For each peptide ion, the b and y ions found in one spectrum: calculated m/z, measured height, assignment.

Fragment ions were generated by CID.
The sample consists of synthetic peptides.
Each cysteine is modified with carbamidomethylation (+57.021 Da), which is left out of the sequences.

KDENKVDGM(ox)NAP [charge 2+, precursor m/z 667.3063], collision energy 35
[244.129] 5 (b2)
[301.151] 1 (y3)
[373.172] 7 (b3)
[424.203] 3 (y8²⁺)
[448.186] 1 (y4)
[487.215] 5 (b4)
[505.208] 17 (y5)
[517.235] 3 (b9²⁺)
[545.745] 3 (y10²⁺)
[574.256] 23 (b10²⁺)
[603.259] 16 (y11²⁺)
[609.775] 100 (b11²⁺)
[615.310] 20 (b5)
[620.234] 7 (y6)
[714.378] 18 (b6)
[719.303] 5 (y7)
[829.405] 31 (b7)
[847.398] 3 (y8)
[886.427] 2 (b8)
[961.441] 10 (y9)
[1033.462] 2 (b9)
[1090.483] 10 (y10)
[1147.505] 2 (b10)
[1205.510] 9 (y11)
[1218.542] 3 (b11)

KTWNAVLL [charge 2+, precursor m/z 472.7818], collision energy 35
[245.186] 55 (y2)
[344.254] 5 (y3)
[350.692] 11 (b6²⁺)
[407.235] 50 (b7²⁺)
[415.292] 5 (y4)
[416.229] 5 (b3)
[529.334] 3 (y5)
[530.272] 5 (b4)
[601.309] 10 (b5)
[700.378] 100 (b6)
[715.414] 2 (y6)
[813.462] 88 (b7)

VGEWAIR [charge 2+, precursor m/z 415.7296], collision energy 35
[157.097] 31 (b2)
[175.119] 34 (y1)
[286.140] 40 (b3)
[288.203] 30 (y2)
[337.685] 17 (y5²⁺)
[359.240] 57 (y3)
[366.195] 3 (y6²⁺)
[472.219] 22 (b4)
[543.256] 13 (b5)
[545.319] 100 (y4)
[656.340] 17 (b6)
[674.362] 54 (y5)
[731.383] 72 (y6)

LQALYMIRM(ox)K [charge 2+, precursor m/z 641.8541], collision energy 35
[242.150] 42 (b2)
[294.148] 17 (y2)
[313.187] 57 (b3)
[426.271] 13 (b4)
[429.222] 5 (y6²⁺)
[450.249] 32 (y3)
[485.764] 7 (y7²⁺)
[495.284] 12 (b8²⁺)
[521.283] 47 (y8²⁺)
[563.333] 27 (y4)
[568.801] 8 (b9²⁺)
[585.312] 32 (y9²⁺)
[589.334] 17 (b5)
[694.374] 53 (y5)
[720.375] 12 (b6)
[833.459] 7 (b7)
[857.437] 100 (y6)
[970.521] 37 (y7)
[989.560] 20 (b8)
[1041.558] 92 (y8)
[1136.595] 7 (b9)

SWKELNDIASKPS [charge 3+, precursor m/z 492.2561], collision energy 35
[201.610] 9 (b3²⁺)
[203.103] 35 (y2)
[209.618] 1 (y4²⁺)
[245.137] 9 (y5²⁺)
[266.132] 5 (b4²⁺)
[274.119] 33 (b2)
[301.679] 34 (y6²⁺)
[331.198] 30 (y3)
[359.193] 8 (y7²⁺)
[379.695] 12 (b6²⁺)
[402.214] 24 (b3)
[416.214] 11 (y8²⁺)
[418.230] 77 (y4)
[437.209] 96 (b7²⁺)
[472.756] 14 (y9²⁺)
[529.269] 36 (b9²⁺)
[531.256] 5 (b4)
[537.277] 3 (y10²⁺)
[572.785] 9 (b10²⁺)
[601.325] 100 (y11²⁺)
[602.351] 46 (y6)
[636.833] 8 (b11²⁺)
[644.340] 14 (b5)
[685.359] 27 (b12²⁺)
[694.364] 8 (y12²⁺)
[717.378] 9 (y7)
[758.383] 13 (b6)
[831.421] 1 (y8)
[873.410] 85 (b7)
[944.505] 3 (y9)
[986.494] 2 (b8)

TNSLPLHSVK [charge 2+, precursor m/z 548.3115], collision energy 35
[216.098] 14 (b2)
[303.130] 12 (b3)
[333.213] 6 (y3)
[340.708] 4 (y6²⁺)
[416.214] 5 (b4)
[440.766] 11 (y8²⁺)
[470.272] 5 (y4)
[497.788] 7 (y9²⁺)
[583.356] 2 (y5)
[680.409] 100 (y6)
[763.410] 7 (b7)
[793.493] 18 (y7)
[850.442] 2 (b8)
[880.525] 37 (y8)
[949.510] 6 (b9)

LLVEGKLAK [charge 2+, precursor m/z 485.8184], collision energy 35
[147.113] 1 (y1)
[218.150] 2 (y2)
[227.175] 32 (b2)
[326.244] 5 (b3)
[331.234] 3 (y3)
[372.734] 43 (y7²⁺)
[429.276] 19 (y8²⁺)
[455.286] 4 (b4)
[459.329] 2 (y4)
[516.350] 23 (y5)
[640.403] 2 (b6)
[645.393] 40 (y6)
[744.461] 100 (y7)
[753.487] 3 (b7)
[824.524] 7 (b8)
[857.545] 4 (y8)

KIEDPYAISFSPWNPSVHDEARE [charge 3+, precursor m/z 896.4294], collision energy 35
[304.162] 1 (y2)
[371.229] 3 (b3)
[375.199] 7 (y3)
[378.667] 4 (y6²⁺)
[486.256] 25 (b4)
[504.241] 9 (y4)
[520.244] 14 (y9²⁺)
[577.265] 7 (y10²⁺)
[619.268] 10 (y5)
[626.316] 1 (b11²⁺)
[670.305] 2 (y11²⁺)
[674.843] 2 (b12²⁺)
[718.831] 35 (y12²⁺)
[746.372] 4 (b6)
[756.327] 28 (y6)
[762.347] 10 (y13²⁺)
[767.882] 2 (b13²⁺)
[817.409] 8 (b7)
[824.904] 2 (b14²⁺)
[835.882] 5 (y14²⁺)
[855.396] 8 (y7)
[873.430] 1 (b15²⁺)
[879.398] 25 (y15²⁺)
[930.493] 21 (b8)
[935.940] 8 (y16²⁺)
[942.428] 7 (y8)
[966.481] 1 (b17²⁺)
[971.458] 4 (y17²⁺)
[1017.525] 4 (b9)
[1035.010] 6 (b18²⁺)
[1039.480] 57 (y9)
[1052.990] 1 (y18²⁺)
[1092.523] 12 (b19²⁺)
[1101.516] 100 (y19²⁺)
[1153.523] 13 (y10)
[1157.045] 8 (b20²⁺)
[1159.030] 14 (y20²⁺)
[1164.594] 8 (b10)
[1192.563] 2 (b21²⁺)
[1223.551] 21 (y21²⁺)
[1251.626] 19 (b11)
[1280.093] 22 (y22²⁺)
[1339.603] 3 (y11)
[1436.655] 12 (y12)
[1523.687] 4 (y13)
[1534.758] 3 (b13)
[1648.801] 5 (b14)
[1757.788] 2 (y15)

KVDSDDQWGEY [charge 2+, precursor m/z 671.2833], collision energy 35
[228.171] 1 (b2)
[311.124] 4 (y2)
[343.198] 5 (b3)
[368.145] 9 (y3)
[430.230] 3 (b4)
[487.714] 3 (b8²⁺)
[516.225] 5 (b9²⁺)
[545.257] 8 (b5)
[554.225] 25 (y4)
[580.746] 100 (b10²⁺)
[660.284] 5 (b6)
[682.283] 3 (y5)
[788.342] 36 (b7)
[797.310] 4 (y6)
[912.337] 2 (y7)
[974.421] 60 (b8)
[999.369] 6 (y8)
[1031.443] 24 (b9)
[1114.396] 5 (y9)
[1160.485] 62 (b10)

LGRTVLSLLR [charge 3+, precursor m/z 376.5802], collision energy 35
[175.119] 5 (y1)
[201.147] 11 (y3²⁺)
[244.663] 25 (y4²⁺)
[264.169] 12 (b5²⁺)
[288.203] 34 (y2)
[301.205] 18 (y5²⁺)
[320.711] 29 (b6²⁺)
[327.214] 3 (b3)
[350.739] 8 (y6²⁺)
[364.227] 9 (b7²⁺)
[401.287] 28 (y3)
[420.769] 4 (b8²⁺)
[428.262] 2 (b4)
[479.314] 2 (y8²⁺)
[488.319] 100 (y4)
[507.825] 20 (y9²⁺)
[527.330] 46 (b5)
[601.403] 15 (y5)
[640.414] 13 (b6)
[727.446] 4 (b7)

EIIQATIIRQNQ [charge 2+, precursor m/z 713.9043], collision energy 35
[243.134] 6 (b2)
[261.119] 6 (y2)
[356.218] 6 (b3)
[389.178] 9 (y3)
[484.277] 6 (b4)
[536.299] 6 (y9²⁺)
[545.279] 100 (y4)
[555.314] 18 (b5)
[583.848] 12 (b10²⁺)
[592.841] 21 (y10²⁺)
[640.870] 29 (b11²⁺)
[649.383] 12 (y11²⁺)
[656.361] 15 (b6)
[658.363] 79 (y5)
[769.445] 26 (b7)
[771.447] 29 (y6)
[872.495] 38 (y7)
[882.529] 44 (b8)
[943.532] 24 (y8)
[1038.631] 29 (b9)
[1071.591] 15 (y9)
[1166.689] 18 (b10)
[1184.675] 3 (y10)
[1280.732] 26 (b11)

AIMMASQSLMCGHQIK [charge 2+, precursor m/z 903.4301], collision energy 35
[260.197] 1 (y2)
[316.169] 11 (b3)
[388.255] 11 (y3)
[447.209] 3 (b4)
[493.749] 2 (y8²⁺)
[518.247] 14 (b5)
[525.314] 10 (y4)
[537.265] 3 (y9²⁺)
[582.336] 33 (y5)
[601.294] 5 (y10²⁺)
[605.279] 9 (b6)
[644.810] 18 (y11²⁺)
[680.329] 21 (y12²⁺)
[709.806] 2 (b13²⁺)
[733.337] 11 (b7)
[742.366] 69 (y6)
[745.849] 46 (y13²⁺)
[773.835] 13 (b14²⁺)
[811.370] 98 (y14²⁺)
[820.369] 22 (b8)
[830.377] 16 (b15²⁺)
[867.912] 13 (y15²⁺)
[873.407] 88 (y7)
[933.453] 13 (b9)
[986.491] 48 (y8)
[1064.494] 10 (b10)
[1073.523] 100 (y9)
[1201.582] 31 (y10)
[1224.524] 7 (b11)
[1281.546] 5 (b12)
[1288.614] 85 (y11)
[1359.651] 44 (y12)
[1418.605] 28 (b13)
[1490.691] 16 (y13)
[1546.663] 17 (b14)
[1621.732] 3 (y14)
[1659.747] 19 (b15)

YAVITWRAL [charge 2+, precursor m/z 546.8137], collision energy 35
[203.139] 6 (y2)
[235.108] 44 (b2)
[334.176] 51 (b3)
[359.240] 16 (y3)
[429.763] 10 (y7²⁺)
[445.748] 10 (b7²⁺)
[447.260] 32 (b4)
[481.266] 44 (b8²⁺)
[646.367] 100 (y5)
[734.387] 5 (b6)
[759.451] 75 (y6)
[858.520] 44 (y7)
[890.488] 18 (b7)
[929.557] 2 (y8)
[961.525] 12 (b8)